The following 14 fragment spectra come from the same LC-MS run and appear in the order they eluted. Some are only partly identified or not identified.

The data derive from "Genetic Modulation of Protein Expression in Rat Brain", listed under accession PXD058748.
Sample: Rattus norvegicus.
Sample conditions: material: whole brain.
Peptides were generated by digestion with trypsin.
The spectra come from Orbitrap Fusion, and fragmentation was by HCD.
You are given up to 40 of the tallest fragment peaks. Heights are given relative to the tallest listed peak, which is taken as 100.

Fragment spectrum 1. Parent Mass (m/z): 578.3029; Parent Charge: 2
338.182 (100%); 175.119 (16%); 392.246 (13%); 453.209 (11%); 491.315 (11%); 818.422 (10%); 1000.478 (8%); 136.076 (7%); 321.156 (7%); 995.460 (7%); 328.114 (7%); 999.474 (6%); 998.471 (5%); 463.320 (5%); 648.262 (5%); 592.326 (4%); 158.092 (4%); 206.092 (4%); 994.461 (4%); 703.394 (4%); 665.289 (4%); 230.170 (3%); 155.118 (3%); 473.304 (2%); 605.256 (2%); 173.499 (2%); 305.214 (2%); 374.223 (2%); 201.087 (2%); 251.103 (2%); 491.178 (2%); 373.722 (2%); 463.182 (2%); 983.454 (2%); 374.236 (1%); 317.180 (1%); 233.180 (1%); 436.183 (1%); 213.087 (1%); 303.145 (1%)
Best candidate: (tmtpro)-SVPDDYR (85%) / something unlisted (15%)
Precursor mass error: +1.7 ppm; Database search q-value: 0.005; Source protein: Lethal(2) giant larvae protein homolog 1 (Llgl1, Q8K4K5)
Peak assignments: 136.08 imm. Y, 158.09 y1-NH3, 175.12 y1, 213.09 int(PD), 305.21 cleaved tag, 321.16 y2-NH3, 328.11 int(PDD), 338.18 y2, 392.25 b1, 436.18 y3-NH3, 453.21 y3, 463.32 a2, 473.30 b2-H2O, 491.18 int(PDDY), 491.32 b2, 648.26 y5-NH3, 665.29 y5, 703.39 b4, 818.42 b5

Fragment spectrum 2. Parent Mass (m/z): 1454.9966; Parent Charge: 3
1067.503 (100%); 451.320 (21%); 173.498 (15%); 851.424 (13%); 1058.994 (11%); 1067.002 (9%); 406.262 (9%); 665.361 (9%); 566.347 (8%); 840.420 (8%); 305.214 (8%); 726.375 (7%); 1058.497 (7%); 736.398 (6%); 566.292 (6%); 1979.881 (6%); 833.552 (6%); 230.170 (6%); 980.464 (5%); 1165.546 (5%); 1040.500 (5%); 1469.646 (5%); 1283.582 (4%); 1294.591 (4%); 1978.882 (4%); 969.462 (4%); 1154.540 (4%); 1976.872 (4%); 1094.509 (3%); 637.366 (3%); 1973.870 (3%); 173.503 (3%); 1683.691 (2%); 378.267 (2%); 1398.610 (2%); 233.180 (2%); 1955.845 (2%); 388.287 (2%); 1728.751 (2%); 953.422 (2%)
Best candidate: (tmtpro)-DIQTGATGSGEM(ox)VC(cam)TIC(cam)QEEYSEAPNEM(ox)VIC(cam)DK(tmtpro) (60%) / something unlisted (40%)
Peak assignments: 305.21 cleaved tag, 451.32 y1, 566.35 y2, 726.38 y3, 1398.61 y20++

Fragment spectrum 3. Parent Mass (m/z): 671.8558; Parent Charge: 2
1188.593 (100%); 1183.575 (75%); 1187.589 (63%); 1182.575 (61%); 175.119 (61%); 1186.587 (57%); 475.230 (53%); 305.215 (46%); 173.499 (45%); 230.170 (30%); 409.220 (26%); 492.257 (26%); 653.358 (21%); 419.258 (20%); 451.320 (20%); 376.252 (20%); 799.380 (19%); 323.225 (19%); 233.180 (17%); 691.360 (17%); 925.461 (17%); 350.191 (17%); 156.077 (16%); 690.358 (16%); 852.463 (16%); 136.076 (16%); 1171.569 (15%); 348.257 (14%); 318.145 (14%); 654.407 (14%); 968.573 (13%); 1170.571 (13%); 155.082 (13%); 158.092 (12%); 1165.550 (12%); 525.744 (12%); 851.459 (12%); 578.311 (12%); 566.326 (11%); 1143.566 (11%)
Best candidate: (tmtpro)-NFSPTPGYR (80%) / something unlisted (20%)
Peak assignments: 136.08 imm. Y, 158.09 y1-NH3, 175.12 y1, 305.22 cleaved tag, 318.15 int(PGY), 419.26 b1, 475.23 y4-NH3, 492.26 y4, 566.33 b2, 653.36 b3, 690.36 y6, 851.46 b5

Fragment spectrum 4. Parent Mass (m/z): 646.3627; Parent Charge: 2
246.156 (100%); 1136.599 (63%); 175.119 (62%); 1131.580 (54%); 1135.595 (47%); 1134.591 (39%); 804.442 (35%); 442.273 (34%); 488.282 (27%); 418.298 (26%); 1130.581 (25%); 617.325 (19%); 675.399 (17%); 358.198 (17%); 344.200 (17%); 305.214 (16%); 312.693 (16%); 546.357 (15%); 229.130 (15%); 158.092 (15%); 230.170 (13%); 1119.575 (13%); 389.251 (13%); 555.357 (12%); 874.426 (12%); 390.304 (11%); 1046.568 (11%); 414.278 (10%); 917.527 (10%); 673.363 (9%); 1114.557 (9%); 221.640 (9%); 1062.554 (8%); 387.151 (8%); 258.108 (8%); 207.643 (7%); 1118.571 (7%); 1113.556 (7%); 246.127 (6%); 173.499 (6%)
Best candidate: (tmtpro)-LQEELEAR (99%)
Precursor mass error: +0.3 ppm; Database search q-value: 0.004
Peak assignments: 158.09 y1-NH3, 175.12 y1, 229.13 y2-NH3, 246.16 y2, 258.11 int(QE), 305.21 cleaved tag, 387.15 int(QEE), 390.30 a1, 418.30 b1, 488.28 y4, 546.36 b2, 617.33 y5, 675.40 b3, 804.44 b4, 874.43 y7, 917.53 b5, 1046.57 b6

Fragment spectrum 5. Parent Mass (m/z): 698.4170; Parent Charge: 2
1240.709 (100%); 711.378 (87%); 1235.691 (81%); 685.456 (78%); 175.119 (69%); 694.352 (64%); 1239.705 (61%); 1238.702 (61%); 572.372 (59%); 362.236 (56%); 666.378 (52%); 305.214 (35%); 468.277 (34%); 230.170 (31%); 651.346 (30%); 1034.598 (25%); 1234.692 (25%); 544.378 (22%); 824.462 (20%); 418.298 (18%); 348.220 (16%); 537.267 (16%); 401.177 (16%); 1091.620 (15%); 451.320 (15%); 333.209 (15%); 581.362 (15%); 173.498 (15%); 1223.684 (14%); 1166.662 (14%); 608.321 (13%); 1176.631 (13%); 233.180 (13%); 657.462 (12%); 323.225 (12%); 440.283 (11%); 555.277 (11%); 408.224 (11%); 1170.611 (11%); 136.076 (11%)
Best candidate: (tmtpro)-GPILPPVNER (90%)
Precursor mass error: -0.9 ppm; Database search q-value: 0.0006; Source protein: RCG45278, isoform CRA_a (Jcad, A6K9F8)
Peak assignments: 175.12 y1, 305.21 cleaved tag, 362.24 b1, 401.18 y3-NH3, 408.22 int(PPVN), 537.27 int(PPVNE), 544.38 a3, 572.37 b3, 657.46 a4, 685.46 b4, 694.35 y6-NH3, 711.38 y6, 824.46 y7, 1034.60 y9

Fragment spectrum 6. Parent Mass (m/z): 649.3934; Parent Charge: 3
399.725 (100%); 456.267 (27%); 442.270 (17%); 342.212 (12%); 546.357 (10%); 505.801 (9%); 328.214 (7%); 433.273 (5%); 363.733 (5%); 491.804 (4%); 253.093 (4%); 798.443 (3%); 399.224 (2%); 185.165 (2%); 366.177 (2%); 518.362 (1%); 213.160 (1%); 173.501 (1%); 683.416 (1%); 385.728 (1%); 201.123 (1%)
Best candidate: (tmtpro)-QIHSLLNRTQK(tmtpro) (40%) / something unlisted (60%)
Peak assignments: 342.21 b3++, 385.73 b4++, 433.27 b1, 442.27 b5++, 518.36 a2, 546.36 b2, 683.42 b3

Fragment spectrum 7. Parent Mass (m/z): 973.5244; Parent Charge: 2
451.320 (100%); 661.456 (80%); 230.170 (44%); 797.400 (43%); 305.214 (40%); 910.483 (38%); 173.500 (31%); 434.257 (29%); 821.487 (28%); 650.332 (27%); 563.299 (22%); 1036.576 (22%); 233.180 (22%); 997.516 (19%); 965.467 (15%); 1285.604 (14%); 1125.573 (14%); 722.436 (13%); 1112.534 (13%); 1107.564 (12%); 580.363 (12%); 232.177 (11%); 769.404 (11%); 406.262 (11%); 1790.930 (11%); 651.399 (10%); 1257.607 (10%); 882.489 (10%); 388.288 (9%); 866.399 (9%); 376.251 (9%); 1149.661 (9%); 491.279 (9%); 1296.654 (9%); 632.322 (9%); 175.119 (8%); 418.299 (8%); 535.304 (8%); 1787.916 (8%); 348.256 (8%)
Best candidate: (tmtpro)-EESFLSQC(cam)PIK(tmtpro) (90%)
Precursor mass error: -6.9 ppm; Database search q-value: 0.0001; Source protein: Ectonucleotide pyrophosphatase/phosphodiesterase family member 1 (Enpp1, Q924C3)
Peak assignments: 305.21 cleaved tag, 406.26 a1, 434.26 b1, 451.32 y1, 535.30 a2, 563.30 b2, 632.32 b3-H2O, 650.33 b3, 661.46 y3, 769.40 a4, 797.40 b4, 821.49 y4, 882.49 a5, 910.48 b5, 997.52 b6, 1036.58 y6, 1107.56 b7-H2O, 1125.57 b7, 1149.66 y7, 1257.61 a8, 1285.60 b8

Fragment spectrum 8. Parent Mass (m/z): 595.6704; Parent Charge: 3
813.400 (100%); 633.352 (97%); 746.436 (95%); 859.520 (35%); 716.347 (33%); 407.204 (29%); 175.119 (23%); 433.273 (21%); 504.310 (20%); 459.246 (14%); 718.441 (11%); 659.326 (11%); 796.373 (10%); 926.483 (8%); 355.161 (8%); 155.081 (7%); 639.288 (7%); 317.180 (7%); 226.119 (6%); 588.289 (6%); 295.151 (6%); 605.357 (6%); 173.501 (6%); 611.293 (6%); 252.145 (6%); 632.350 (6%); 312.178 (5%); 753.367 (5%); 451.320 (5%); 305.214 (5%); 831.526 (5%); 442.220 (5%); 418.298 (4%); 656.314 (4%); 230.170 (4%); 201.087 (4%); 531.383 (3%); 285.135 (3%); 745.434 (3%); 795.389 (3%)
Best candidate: (tmtpro)-QAELLLPGAEFHR (99%)
Precursor mass error: -0.7 ppm; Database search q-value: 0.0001; Source protein: Tripeptidyl-peptidase 1 (Tpp1, Q9EQV6)
Peak assignments: 155.08 int(PG), 175.12 y1, 201.09 int(AE), 226.12 int(PGA), 285.14 int(FH), 295.15 y2-NH3, 305.21 cleaved tag, 312.18 y2, 355.16 int(PGAE), 407.20 y7++, 433.27 b1, 442.22 y3-NH3, 459.25 y3, 504.31 b2, 588.29 y4, 605.36 a3, 632.35 y11-H2O++, 633.35 b3, 639.29 int(PGAEFH), 659.33 y5, 716.35 y6, 718.44 a4, 746.44 b4, 795.39 y7-H2O, 796.37 y7-NH3, 813.40 y7, 831.53 a5, 859.52 b5, 926.48 y8

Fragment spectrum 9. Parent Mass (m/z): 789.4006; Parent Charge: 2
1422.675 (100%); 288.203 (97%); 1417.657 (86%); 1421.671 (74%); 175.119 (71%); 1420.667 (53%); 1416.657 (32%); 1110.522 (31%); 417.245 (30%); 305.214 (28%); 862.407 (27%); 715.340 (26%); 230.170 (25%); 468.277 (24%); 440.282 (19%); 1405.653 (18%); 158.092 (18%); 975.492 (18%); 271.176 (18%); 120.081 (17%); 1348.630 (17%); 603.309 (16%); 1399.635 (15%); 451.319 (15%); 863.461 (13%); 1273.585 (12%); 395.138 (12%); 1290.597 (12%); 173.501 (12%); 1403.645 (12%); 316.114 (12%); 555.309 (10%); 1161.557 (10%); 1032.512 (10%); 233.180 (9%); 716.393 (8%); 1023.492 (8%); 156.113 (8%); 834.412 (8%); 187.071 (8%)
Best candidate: (tmtpro)-YSC(cam)FLGEELR (99%)
Precursor mass error: -0.9 ppm; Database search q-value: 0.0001; Source protein: Embigin (Emb, O88775)
Peak assignments: 120.08 imm. F, 158.09 y1-NH3, 175.12 y1, 187.07 int(GE), 271.18 y2-NH3, 288.20 y2, 305.21 cleaved tag, 316.11 int(GEE), 395.14 int(SC(cam)F), 417.25 y3, 440.28 a1, 468.28 b1, 555.31 b2, 603.31 y5, 715.34 b3, 716.39 y6, 834.41 a4, 862.41 b4, 863.46 y7, 975.49 b5, 1023.49 y8, 1032.51 b6, 1110.52 y9, 1161.56 b7, 1290.60 b8

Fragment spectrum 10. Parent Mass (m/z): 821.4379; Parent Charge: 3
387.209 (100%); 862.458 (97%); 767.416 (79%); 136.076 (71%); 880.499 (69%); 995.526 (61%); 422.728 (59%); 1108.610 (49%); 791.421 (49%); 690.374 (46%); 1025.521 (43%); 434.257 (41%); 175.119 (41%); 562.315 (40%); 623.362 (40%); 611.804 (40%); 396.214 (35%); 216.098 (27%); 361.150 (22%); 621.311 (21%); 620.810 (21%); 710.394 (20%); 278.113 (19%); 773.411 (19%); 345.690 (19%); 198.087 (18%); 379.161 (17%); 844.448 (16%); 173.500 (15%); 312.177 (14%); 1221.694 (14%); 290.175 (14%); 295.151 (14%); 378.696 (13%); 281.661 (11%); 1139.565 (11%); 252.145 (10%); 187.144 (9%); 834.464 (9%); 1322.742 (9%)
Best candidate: (tmtpro)-EQQTAYNTLLDLGSPTLHR at M+1 (90%)
Peak assignments: 136.08 imm. Y, 175.12 y1, 198.09 int(NT-H2O), 216.10 int(NT), 278.11 int(YN), 295.15 y2-NH3, 312.18 y2, 361.15 int(YNT-H2O), 379.16 int(YNT), 434.26 b1, 562.32 b2, 623.36 y5, 690.37 b3, 710.39 y6, 767.42 y7, 773.41 b4-H2O, 791.42 b4, 834.46 a5, 844.45 b5-H2O, 862.46 b5, 880.50 y8, 995.53 y9, 1025.52 b6, 1108.61 y10, 1139.57 b7, 1221.69 y11, 1322.74 y12

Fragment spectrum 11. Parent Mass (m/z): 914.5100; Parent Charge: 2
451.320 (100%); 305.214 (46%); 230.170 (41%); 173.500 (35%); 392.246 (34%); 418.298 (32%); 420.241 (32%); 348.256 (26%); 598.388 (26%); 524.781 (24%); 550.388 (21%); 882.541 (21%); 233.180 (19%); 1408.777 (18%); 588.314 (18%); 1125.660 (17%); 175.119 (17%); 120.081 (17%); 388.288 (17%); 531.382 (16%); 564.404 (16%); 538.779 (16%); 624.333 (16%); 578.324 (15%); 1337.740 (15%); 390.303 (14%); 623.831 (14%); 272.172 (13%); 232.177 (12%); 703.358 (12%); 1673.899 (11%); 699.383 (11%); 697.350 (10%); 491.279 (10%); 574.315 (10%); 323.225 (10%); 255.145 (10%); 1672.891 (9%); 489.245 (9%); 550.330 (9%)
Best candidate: (tmtpro)-DAPDIESILALNPR (90%)
Precursor mass error: -0.4 ppm; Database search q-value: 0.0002; Source protein: Dihydropyrimidine dehydrogenase [NADP(+)] (Dpyd, O89000)
Peak assignments: 175.12 y1, 255.15 y2-NH3, 272.17 y2, 305.21 cleaved tag, 392.25 a1, 420.24 b1, 491.28 b2, 703.36 b4, 1125.66 y10, 1337.74 y12, 1408.78 y13

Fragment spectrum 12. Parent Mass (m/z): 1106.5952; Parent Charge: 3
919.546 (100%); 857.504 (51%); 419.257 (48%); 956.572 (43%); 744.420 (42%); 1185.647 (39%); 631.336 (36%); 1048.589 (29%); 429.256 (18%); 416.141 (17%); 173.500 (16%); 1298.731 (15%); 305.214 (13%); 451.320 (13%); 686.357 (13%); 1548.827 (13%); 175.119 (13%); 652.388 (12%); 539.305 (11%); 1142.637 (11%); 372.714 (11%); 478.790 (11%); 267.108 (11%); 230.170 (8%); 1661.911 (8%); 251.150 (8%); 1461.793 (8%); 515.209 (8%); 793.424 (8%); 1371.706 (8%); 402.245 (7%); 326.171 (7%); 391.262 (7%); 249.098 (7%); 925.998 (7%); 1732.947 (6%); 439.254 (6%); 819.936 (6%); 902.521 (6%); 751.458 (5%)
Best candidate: (tmtpro)-NPDILVGENDLTALSYLHEPAVLHNLR (99%)
Precursor mass error: -3.1 ppm; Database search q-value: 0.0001
Peak assignments: 175.12 y1, 249.10 int(HE-H2O), 251.15 int(LH), 267.11 int(HE), 305.21 cleaved tag, 326.17 int(PDI), 391.26 a1, 402.25 y3, 416.14 int(GEND), 419.26 b1, 439.25 int(PDIL), 539.31 y4, 631.34 b3, 652.39 y5, 744.42 b4, 751.46 y6, 857.50 b5, 902.52 y8-NH3, 919.55 y8, 956.57 b6, 1048.59 y9, 1142.64 b8, 1185.65 y10, 1298.73 y11, 1371.71 b10, 1461.79 y12, 1548.83 y13, 1661.91 y14, 1732.95 y15

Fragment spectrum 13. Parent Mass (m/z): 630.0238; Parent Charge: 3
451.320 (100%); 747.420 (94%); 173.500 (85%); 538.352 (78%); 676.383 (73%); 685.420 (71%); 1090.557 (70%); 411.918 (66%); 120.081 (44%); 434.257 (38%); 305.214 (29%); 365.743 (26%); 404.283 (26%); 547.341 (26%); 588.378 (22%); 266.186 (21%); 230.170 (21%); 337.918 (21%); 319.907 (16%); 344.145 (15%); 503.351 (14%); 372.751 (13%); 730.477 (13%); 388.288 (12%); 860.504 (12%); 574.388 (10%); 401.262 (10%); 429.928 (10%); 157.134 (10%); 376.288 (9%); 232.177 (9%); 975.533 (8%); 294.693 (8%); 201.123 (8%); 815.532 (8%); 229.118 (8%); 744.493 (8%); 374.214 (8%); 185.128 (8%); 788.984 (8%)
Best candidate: (tmtpro)-ELEALDDIFSK(tmtpro) (99%)
Precursor mass error: +0.5 ppm; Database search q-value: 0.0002; Source protein: Neudesin (Nenf, Q6IUR5)
Peak assignments: 120.08 imm. F, 157.13 int(AL-CO), 185.13 int(AL), 201.12 int(LD-CO), 229.12 int(LD), 305.21 cleaved tag, 344.15 int(LDD), 434.26 b1, 451.32 y1, 538.35 y2, 547.34 b2, 676.38 b3, 685.42 y3, 747.42 b4, 860.50 b5, 975.53 b6, 1090.56 b7

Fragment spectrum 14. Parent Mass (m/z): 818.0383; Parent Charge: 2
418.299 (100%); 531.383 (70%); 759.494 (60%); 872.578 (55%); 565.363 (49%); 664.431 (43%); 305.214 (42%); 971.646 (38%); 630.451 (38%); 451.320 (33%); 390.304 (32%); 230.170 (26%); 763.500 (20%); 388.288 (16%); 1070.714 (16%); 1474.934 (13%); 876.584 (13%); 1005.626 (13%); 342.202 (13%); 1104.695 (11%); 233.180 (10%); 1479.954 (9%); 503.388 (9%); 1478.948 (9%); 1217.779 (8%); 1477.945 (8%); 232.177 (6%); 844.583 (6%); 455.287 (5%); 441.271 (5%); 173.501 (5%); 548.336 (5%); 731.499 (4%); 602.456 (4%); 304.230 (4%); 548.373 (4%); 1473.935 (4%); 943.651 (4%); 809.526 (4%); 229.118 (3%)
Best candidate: (tmtpro)-LIQRVGGRK(tmtpro) (35%) / something unlisted (65%)
Peak assignments: 305.21 cleaved tag, 390.30 a1, 418.30 b1, 451.32 y1, 503.39 a2, 531.38 b2, 809.53 precursor-NH3++, 971.65 b6, 1104.70 y7, 1217.78 y8